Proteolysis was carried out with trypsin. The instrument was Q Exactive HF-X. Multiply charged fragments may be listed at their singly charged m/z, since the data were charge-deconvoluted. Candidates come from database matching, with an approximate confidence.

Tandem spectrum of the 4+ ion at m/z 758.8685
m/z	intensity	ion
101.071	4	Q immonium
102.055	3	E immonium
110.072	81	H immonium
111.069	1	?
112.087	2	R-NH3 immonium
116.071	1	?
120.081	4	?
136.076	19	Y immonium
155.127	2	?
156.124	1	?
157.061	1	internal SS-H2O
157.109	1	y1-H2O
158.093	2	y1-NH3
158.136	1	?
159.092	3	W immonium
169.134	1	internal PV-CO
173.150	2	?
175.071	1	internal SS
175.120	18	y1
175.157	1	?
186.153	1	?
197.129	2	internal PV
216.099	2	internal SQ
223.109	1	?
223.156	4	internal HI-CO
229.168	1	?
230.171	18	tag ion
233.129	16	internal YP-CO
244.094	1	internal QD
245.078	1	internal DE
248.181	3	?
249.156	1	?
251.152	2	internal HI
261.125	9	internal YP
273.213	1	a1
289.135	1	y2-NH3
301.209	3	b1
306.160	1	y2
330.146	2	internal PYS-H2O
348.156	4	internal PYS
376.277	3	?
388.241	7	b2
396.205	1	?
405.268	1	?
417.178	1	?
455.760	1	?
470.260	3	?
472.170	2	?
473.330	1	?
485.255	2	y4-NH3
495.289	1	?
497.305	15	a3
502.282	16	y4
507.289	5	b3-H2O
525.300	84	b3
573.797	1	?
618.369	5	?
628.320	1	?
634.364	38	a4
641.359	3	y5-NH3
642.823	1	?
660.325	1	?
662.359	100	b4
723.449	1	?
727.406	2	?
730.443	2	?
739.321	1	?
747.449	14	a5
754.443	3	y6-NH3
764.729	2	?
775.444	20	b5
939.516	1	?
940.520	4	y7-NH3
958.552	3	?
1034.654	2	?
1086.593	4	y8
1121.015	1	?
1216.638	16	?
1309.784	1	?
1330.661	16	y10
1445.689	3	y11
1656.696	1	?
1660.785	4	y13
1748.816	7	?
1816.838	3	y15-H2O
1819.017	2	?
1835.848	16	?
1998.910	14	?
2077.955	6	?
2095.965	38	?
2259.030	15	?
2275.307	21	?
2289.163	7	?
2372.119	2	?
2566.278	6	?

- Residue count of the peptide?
  Its length is 23 residues.

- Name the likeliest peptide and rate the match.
  (+229.16)-ASHHIYPYSSSQDDEEWLRPVMR (very high)

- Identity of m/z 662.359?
  m/z 662.359 corresponds to b4, i.e. the first 4 residues (ASHH), charge 1+.

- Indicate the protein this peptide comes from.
  SWI/SNF complex subunit SMARCC1 (SMARCC1, Q92922), residues 202 to 224.

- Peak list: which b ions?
  b1, b2, b3, b4 and b5.